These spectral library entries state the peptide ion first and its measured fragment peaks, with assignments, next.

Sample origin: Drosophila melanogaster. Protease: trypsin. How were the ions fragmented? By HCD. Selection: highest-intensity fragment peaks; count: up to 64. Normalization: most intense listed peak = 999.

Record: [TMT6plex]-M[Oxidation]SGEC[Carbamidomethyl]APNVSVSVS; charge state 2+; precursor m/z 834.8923
110.07 48
120.08 39
133.04 68 immonium C(cam)
136.08 66
147.11 36
158.09 42
159.08 30
159.11 250
167.08 78
169.10 47
175.12 103
184.11 149
185.09 35
187.07 32
187.11 255 y2-H2O
205.12 30 y2
212.10 551
213.09 36
227.86 36
230.17 202 tag ion
249.05 37
256.13 89
266.15 72
274.14 57 y3-H2O
283.14 50 APN internal
283.18 60
311.17 144 PNV internal
325.66 82
334.17 53
360.17 83
363.17 84
376.28 70
377.21 55 b1
380.19 203
395.68 85
398.20 61 PNVS internal
405.67 38
441.19 49
492.21 43
521.26 38 b3
564.27 56
586.31 78 b4-CH4SO
596.27 74
650.30 174 b4
655.33 32
718.34 63
719.32 131
726.36 40
746.34 239 b5-CH4SO
782.34 70 a5
789.38 171
790.36 53
810.33 388 b5
817.37 410 b6-CH4SO
853.38 215 a6
863.36 34 b6-H2O
881.37 999 b6
1000.47 35
1028.47 165 b8-CH4SO
1092.47 181 b8
1099.54 39
1127.53 47 b9-CH4SO
1191.54 35 b9
1196.56 50
Estimated confidence: confident, 99%

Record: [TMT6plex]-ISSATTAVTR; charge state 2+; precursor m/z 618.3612
112.09 100 immonium R-NH3
116.07 69
144.08 60
158.09 144 y1-NH3
167.08 41
173.15 54
174.06 40
175.12 586 y1
176.16 79
185.09 40
186.15 63
188.16 80
201.12 48 VT internal
230.17 999 tag ion
256.13 44
259.14 189 y2-NH3
276.17 74 y2
315.26 270 a1
329.15 37
336.20 38
343.25 190 b1
344.21 39
376.28 68
377.72 212
386.73 145
412.18 39
422.24 36
430.29 137 b2
446.27 69 y4
483.22 62
501.23 54
517.32 128 b3
547.32 65 y5
556.30 60
588.36 186 b4
596.35 107
603.36 42
609.36 117 parent-H2O²⁺
645.38 55
648.37 55 y6
671.39 99 b5-H2O
689.41 156 b5
719.41 46 y7
746.43 71
772.44 178 b6-H2O
790.45 211 b6
806.44 111 y8
817.46 45
833.49 43 a7
843.48 145 b7-H2O
849.44 53
861.49 307 b7
875.46 47 y9-H2O
893.47 427 y9
960.56 54 b8
1006.55 132
1033.56 68
1036.57 45
1037.57 70
1060.57 89
1063.58 60
1077.59 523
1080.60 229
1081.60 316
Estimated confidence: confident, 99%

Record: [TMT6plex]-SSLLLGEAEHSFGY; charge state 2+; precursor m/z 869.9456
102.06 127 immonium E
105.29 54
106.12 94
106.12 85
106.12 90
110.07 999 immonium H
112.18 56
116.30 54
116.79 62
120.08 138 immonium F
120.74 122
125.09 57
135.17 59
136.08 161 immonium Y
138.60 53
147.36 59
160.75 94
173.46 62
174.87 60
175.12 116
177.10 324
179.09 117
188.65 65
207.11 95
213.70 78
213.71 319
221.10 126
221.63 63
223.13 61
225.10 102
227.10 57
230.17 502 tag ion
249.10 90
267.11 88
271.66 58
273.21 75
300.16 65 LGE internal
301.98 82
317.20 71 b1
337.11 61
340.17 291
366.78 64
368.16 67 y3-H2O
404.23 122 b2
489.32 161 a3
517.32 294 b3
571.16 68
577.38 59
630.40 380 b4
653.27 63
743.49 89 b5
790.23 59
800.51 169 b6
857.45 67
901.55 69 a7
929.55 147 b7
930.55 227
1000.59 84 b8
1075.85 61
1229.17 61
1261.70 63
1296.01 64
1322.30 72
1566.84 65
Estimated confidence: confident, 99%

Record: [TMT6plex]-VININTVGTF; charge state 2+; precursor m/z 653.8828
101.07 39
106.11 82
112.73 32
120.08 404 immonium F
120.72 38
120.73 68
120.73 43
121.80 36
136.08 112
138.59 51
159.08 125 GT internal
159.09 36
160.73 45
162.38 40
166.09 249 y1
173.13 63
173.97 31
183.11 64
188.64 42
198.09 115
208.35 41
224.49 40
228.13 54 IN internal
230.17 391 tag ion
230.18 108
233.00 32
249.12 42 y2-H2O
249.19 33
267.13 85 y2
271.64 45
301.24 130 a1
301.98 80
306.14 102 y3-H2O
329.24 326 b1
358.23 42
363.00 36
369.97 38
370.76 34
419.34 37
442.32 347 b2
471.31 52
473.26 46
482.70 38
487.31 51
508.34 39
528.37 50 a3
547.54 41
556.37 999 b3
569.81 52
637.38 38
641.46 68 a4
669.45 293 b4
755.50 53 a5
783.50 201 b5
856.55 48
866.53 89 b6-H2O
1092.76 39
1290.12 40
1331.75 39
Estimated confidence: confident, 99%

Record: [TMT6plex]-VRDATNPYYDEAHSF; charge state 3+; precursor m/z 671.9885
110.07 999 immonium H
120.08 90 immonium F
133.06 35
136.08 372 immonium Y
147.11 90
157.10 33
166.09 41 y1
171.11 71
175.12 68
181.10 65
185.09 38
186.12 39
199.11 41
207.11 37
209.10 51
213.09 45
225.10 71
230.11 225
230.17 168 tag ion
233.13 61
260.20 56
261.12 37
300.69 40 b3²⁺
317.15 39
329.24 49 b1
372.17 45 y3-H2O
393.23 44
429.75 33
430.29 58
443.75 148 b6²⁺
458.30 53
480.27 52
492.28 164 b7²⁺
539.21 51 PYYD internal
543.37 61
548.83 37
557.84 66
559.81 98
560.31 106
573.81 92 b8²⁺
574.31 114 b8²⁺ M+1
579.34 55
583.34 40 b3-NH3
592.33 32
655.84 48
666.37 50
687.46 97
712.86 177 b10²⁺
713.36 429
723.39 303
763.88 53
777.38 45 b11²⁺
777.88 125
785.50 69
842.52 80
858.46 181
869.47 59 b6-NH3
886.44 198
886.51 45
887.50 76
899.54 80
916.57 33
1027.64 72
1084.55 45
Estimated confidence: confident, 99%

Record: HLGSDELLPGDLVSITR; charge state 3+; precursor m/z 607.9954
110.07 752 immonium H
115.09 116
116.07 113
120.08 957
136.08 374
147.11 113
155.08 295
158.09 303 y1-NH3
159.09 328
172.10 114
173.13 155
175.12 999 y1
178.13 105
185.09 168
199.11 104
201.12 287
213.09 170
215.14 134
223.16 443 a2
227.86 124
230.17 900
245.18 103
248.18 469
249.05 113
251.15 512 b2
259.14 265 y2-NH3
270.11 750 PGD internal
276.17 107 y2
288.20 130
301.24 109
315.26 119
329.24 212
343.25 152
355.20 186
359.21 125
376.28 183
383.19 215 LPGD internal
428.31 143
444.30 127
458.28 116
476.28 403 y4
490.32 175
510.23 260 b5
541.39 126
542.40 145
556.37 145
561.30 152
575.35 269 y5
577.36 180
611.28 144 a6
612.43 103
621.26 115 b6-H2O
639.27 523 b6
648.33 96
665.36 144
688.44 370 y6
724.36 296 a7
731.42 170
752.36 353 b7
803.46 177 y7
823.42 227
860.49 392 y8
957.54 546 y9
958.54 719
Estimated confidence: confident, 99%